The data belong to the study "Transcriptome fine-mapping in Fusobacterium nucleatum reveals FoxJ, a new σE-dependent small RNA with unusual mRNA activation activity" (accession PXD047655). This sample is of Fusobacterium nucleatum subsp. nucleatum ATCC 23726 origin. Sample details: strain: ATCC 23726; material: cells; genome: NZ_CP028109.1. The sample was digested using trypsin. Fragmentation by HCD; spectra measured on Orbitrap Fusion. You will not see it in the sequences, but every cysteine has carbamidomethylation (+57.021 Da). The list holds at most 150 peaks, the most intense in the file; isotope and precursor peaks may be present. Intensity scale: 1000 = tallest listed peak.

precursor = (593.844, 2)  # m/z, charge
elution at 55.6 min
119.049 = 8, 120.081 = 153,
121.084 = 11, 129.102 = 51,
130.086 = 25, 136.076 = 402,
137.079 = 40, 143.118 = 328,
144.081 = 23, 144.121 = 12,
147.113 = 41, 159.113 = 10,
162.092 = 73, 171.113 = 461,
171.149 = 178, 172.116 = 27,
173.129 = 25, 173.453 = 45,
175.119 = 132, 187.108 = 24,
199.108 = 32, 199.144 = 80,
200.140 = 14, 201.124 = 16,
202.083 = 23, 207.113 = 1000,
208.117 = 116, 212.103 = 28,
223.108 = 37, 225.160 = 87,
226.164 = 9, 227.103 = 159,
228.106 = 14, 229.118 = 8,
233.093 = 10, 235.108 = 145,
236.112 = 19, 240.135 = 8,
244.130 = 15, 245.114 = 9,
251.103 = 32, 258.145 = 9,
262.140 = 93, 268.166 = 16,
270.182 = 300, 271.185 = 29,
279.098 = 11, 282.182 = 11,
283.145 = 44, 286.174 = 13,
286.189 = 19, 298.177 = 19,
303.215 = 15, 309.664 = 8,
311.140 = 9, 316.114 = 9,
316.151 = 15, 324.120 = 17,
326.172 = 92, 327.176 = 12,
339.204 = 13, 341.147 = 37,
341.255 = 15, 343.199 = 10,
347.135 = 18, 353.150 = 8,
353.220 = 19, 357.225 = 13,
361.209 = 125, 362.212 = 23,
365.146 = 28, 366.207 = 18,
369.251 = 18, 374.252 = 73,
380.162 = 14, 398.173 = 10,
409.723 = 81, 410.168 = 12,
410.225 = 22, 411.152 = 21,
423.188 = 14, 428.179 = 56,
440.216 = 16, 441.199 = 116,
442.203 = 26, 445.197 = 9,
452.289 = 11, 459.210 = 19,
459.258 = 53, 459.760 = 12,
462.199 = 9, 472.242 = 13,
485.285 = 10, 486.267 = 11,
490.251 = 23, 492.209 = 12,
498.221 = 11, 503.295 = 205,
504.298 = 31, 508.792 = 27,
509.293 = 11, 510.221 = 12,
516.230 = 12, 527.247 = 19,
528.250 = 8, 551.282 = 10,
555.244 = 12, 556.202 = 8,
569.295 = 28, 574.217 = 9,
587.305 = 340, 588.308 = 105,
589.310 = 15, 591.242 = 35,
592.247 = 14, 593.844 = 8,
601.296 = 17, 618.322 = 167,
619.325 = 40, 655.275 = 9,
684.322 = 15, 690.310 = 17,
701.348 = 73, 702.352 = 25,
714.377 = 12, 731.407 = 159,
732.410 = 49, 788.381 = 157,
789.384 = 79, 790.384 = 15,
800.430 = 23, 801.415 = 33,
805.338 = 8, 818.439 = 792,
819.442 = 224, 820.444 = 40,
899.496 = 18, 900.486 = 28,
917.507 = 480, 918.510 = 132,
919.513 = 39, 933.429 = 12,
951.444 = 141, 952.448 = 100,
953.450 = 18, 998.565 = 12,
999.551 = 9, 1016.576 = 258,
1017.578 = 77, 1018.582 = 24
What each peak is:
- a2, 143.118
- a2 iso1, 144.121
- internal VS-CO, 159.113
- b2, 171.113
- internal VV-CO, 171.149
- b2 iso1, 172.116
- internal SL-CO, 173.129
- y1, 175.119
- internal VS, 187.108
- internal VV, 199.144
- internal AK, 200.140
- internal SL, 201.124
- internal LD, 229.118
- internal VVS-H2O, 268.166
- b3, 270.182
- b3 iso1, 271.185
- internal VVS, 286.174
- y2-NH3, 286.189
- y2, 303.215
- y5²⁺, 309.664
- internal DEA, 316.114
- internal SLD, 316.151
- a4, 341.255
- y3-NH3, 357.225
- y6²⁺, 366.207
- b4, 369.251
- y3, 374.252
- y7²⁺, 409.723
- y7²⁺ iso1, 410.225
- internal SLDE, 445.197
- y8²⁺, 459.258
- y8²⁺ iso1, 459.760
- y4-H2O, 485.285
- y4-NH3, 486.267
- y4, 503.295
- y4 iso1, 504.298
- y9²⁺, 508.792
- y9²⁺ iso1, 509.293
- precursor²⁺, 593.844
- y5-NH3, 601.296
- y5, 618.322
- y5 iso1, 619.325
- y6-NH3, 714.377
- y6, 731.407
- y6 iso1, 732.410
- y7-H2O, 800.430
- y7-NH3, 801.415
- y7, 818.439
- y7 iso1, 819.442
- y7 iso2, 820.444
- y8-H2O, 899.496
- y8-NH3, 900.486
- y8, 917.507
- y8 iso1, 918.510
- y8 iso2, 919.513
- y9-H2O, 998.565
- y9-NH3, 999.551
- y9, 1016.576
- y9 iso1, 1017.578
- y9 iso2, 1018.582
First choice: AVVVSLDEAKR
Estimated probability: 99%
Formula: C51H91N15O17
Calculated monoisotopic mass: 1185.6717 Da
Share of listed intensity explained: 50%
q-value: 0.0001
Protein's organism: Fusobacterium nucleatum
Precursor neutral mass: 1185.673 Da
Probably co-isolated: SFYSNPEVDK (2+), giving y1 147.113, b2 235.108, y2 262.140, y3 361.209, b3 398.173, y4 490.251, y5 587.305, y6 701.348, y7 788.381, y8 951.444